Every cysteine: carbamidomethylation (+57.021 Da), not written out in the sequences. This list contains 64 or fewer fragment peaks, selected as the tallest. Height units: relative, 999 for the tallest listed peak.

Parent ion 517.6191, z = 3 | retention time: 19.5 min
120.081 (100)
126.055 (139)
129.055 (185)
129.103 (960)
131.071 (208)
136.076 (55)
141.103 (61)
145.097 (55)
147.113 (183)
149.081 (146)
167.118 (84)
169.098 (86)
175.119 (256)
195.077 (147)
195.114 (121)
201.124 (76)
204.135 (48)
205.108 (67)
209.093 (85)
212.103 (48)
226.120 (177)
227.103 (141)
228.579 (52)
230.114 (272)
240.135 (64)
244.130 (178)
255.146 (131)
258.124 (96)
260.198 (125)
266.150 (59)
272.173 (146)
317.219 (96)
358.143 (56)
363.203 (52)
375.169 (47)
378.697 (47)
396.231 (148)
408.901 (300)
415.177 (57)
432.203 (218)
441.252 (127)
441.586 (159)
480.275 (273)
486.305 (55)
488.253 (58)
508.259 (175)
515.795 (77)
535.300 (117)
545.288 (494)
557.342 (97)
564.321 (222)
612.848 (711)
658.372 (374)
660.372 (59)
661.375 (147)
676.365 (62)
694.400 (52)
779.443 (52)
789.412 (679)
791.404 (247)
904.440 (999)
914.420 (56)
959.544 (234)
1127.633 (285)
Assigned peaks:
- y1, 175.119
- b2-H2O, 212.103
- b2, 230.114
- internal-APA, 240.135
- y2-NH3, 255.146
- internal-PPA, 266.150
- y2, 272.173
- internal-PPPA, 363.203
- y7++, 396.231
- y12+++, 408.901
- y13+++, 441.252
- y13+++ 13C, 441.586
- y9++, 480.275
- y4, 486.305
- y10++, 515.795
- y5, 557.342
- y11++, 564.321
- y12++, 612.848
- y13++, 661.375
- y6, 694.400
- y9, 959.544
- y11, 1127.633
Rank 1: TQPPPAPAPHATLPR
Confidence in the match: confident
Not ruled out: none in contention
Modified residues: none
Monoisotopic mass: 1549.8365 Da
Mass error: -0.7 ppm
Share of listed intensity explained: 34%
Bonds covered: 11 of 14
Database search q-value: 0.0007
Source protein: Fatty acid synthase (FASN, P49327)
Location: 408-422
Taxon: Homo sapiens
Order not shown by the fragments: T1-Q2, P7-A8, T12-L13

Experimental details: Sample: Homo sapiens. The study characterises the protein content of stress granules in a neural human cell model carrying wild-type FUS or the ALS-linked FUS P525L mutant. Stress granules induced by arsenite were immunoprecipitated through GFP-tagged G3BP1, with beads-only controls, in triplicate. Protein cleavage by trypsin. The spectra come from Orbitrap Exploris 480, and fragmentation was by HCD.